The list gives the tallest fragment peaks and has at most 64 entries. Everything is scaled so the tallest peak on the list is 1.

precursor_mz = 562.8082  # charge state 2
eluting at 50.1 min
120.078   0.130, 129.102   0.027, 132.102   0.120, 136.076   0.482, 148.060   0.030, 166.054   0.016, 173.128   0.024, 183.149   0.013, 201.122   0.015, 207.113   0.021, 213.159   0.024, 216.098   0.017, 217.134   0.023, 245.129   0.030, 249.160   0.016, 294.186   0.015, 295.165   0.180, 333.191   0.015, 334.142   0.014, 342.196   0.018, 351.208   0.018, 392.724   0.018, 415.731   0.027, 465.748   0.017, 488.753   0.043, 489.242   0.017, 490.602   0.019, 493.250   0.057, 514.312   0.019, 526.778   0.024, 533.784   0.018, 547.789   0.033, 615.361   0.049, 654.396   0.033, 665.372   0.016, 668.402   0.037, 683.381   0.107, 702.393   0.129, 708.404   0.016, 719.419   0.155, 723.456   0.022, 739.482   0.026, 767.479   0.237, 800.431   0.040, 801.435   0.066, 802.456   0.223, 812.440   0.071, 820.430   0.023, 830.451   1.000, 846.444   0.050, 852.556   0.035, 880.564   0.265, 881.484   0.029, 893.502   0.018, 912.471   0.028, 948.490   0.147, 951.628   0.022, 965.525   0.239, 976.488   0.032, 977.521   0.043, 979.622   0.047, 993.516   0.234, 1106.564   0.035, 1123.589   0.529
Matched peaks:
imm(F)	120.078
y1	132.102
imm(Y)	136.076
int SQ	216.098
a2	217.134
b2	245.129
y2	295.165
b7++	415.731
b8-NH3++	488.753
b4	514.312
b5	615.361
int PRITSQ	683.381
b6	702.393
a7	802.456
b7-H2O	812.440
b7	830.451
a8	965.525
b8-NH3	976.488
b8	993.516
Interpretation: FPRITSQYL
Estimated confidence: 99%
Next best: none
Modified residues: none; Elemental formula: C53H81N13O14; Calculated monoisotopic mass: 1123.6026 Da; Bond coverage: 6 of 8; Source protein: AMP deaminase 3 (AMPD3, Q01432); Precursor neutral mass: 1123.602 Da; Order not fixed by the main ion series: F1-P2, R3-I4

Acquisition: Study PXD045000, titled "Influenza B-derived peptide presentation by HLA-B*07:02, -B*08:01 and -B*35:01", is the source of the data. Sample source (organism): Homo sapiens. Note that the peptides were measured with no protease digestion. The experiment used Q Exactive as its mass spectrometer.